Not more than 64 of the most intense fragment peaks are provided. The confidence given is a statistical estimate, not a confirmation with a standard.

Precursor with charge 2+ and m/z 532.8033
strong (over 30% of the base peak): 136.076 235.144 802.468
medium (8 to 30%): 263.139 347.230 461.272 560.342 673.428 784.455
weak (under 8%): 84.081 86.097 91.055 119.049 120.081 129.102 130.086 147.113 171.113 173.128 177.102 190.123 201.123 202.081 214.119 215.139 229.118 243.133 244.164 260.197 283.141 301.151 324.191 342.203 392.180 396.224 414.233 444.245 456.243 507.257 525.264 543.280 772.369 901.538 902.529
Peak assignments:
ion	m/z
y1	147.113
y2	260.197
y3	347.230
y4	461.272
y5	560.342
y6	673.428
y7	802.468
y8	901.538
b2	263.139
b3	392.180
y1-H2O	129.102
y1-NH3	130.086
y4-NH3	444.245
y7-H2O	784.455
a2	235.144
internal-SL-CO	173.128
internal-SL	201.123
internal-NS	202.081
internal-VN	214.119
internal-EL-CO	215.139
internal-VE	229.118
internal-EL	243.133
internal-VNS-H2O	283.141
internal-VNS	301.151
internal-VEL-H2O	324.191
internal-VEL	342.203
internal-LVNS	414.233
internal-ELVN	456.243
imm. K-NH3	84.081
imm. L/I	86.097
imm. Y	136.076
Putative peptide: YVELVNSLK
P(correct): 0.99
Modifications: none; Molecular formula: C49H81N11O15; Matched intensity: 92%; Cleavages seen: 8 of 8; Protein match: ACB domain-containing protein (BJF96_g2366, A0A2J8D346); Location: 80-88; Protein's organism: Verticillium dahliae

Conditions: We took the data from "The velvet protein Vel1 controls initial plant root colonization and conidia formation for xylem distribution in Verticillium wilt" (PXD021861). This one is from Verticillium dahliae JR2. Experimental condition: strain: JR2; material: mycelium; medium: potato dextrose medium; time: 72 h growth; extract: GFP-Trap affinity pull-down. Enzyme: trypsin. The mass spectrometer used for acquisition was Q Exactive HF. The software merged each recognised isotope cluster into one peak at charge 1.